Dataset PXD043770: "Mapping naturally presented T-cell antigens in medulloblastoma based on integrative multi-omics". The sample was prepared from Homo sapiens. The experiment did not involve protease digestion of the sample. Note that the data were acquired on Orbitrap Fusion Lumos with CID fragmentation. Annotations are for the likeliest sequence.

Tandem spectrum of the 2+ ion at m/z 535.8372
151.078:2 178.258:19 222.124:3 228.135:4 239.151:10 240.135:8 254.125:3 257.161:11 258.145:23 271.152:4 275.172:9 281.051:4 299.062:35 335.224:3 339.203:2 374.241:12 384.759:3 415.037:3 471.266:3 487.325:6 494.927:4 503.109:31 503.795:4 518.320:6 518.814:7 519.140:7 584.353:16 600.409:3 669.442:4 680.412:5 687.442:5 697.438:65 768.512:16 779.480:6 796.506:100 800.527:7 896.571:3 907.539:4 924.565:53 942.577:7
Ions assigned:
* 275.172 = y2
* 374.241 = y3
* 487.325 = y4
* 600.409 = y5
* 687.442 = y6
* 800.527 = y7
* 271.152 = b2
* 471.266 = b4
* 584.353 = b5
* 697.438 = b6
* 796.506 = b7
* 924.565 = b8
* 257.161 = y2-H2O
* 258.145 = y2-NH3
* 254.125 = b2-NH3
* 680.412 = b6-NH3
* 779.480 = b7-NH3
* 907.539 = b8-NH3
* 669.442 = a6
* 768.512 = a7
* 896.571 = a8
* 228.135 = VQ internal
Match: NRLSLLVQK
Est. probability: 0.99
Modifications: none
Molecular formula: C47H87N15O13
Explained intensity: 69%
Bond coverage: 7 of 8
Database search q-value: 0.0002
Protein's organism: Homo sapiens
Order not shown by the fragments: N1-R2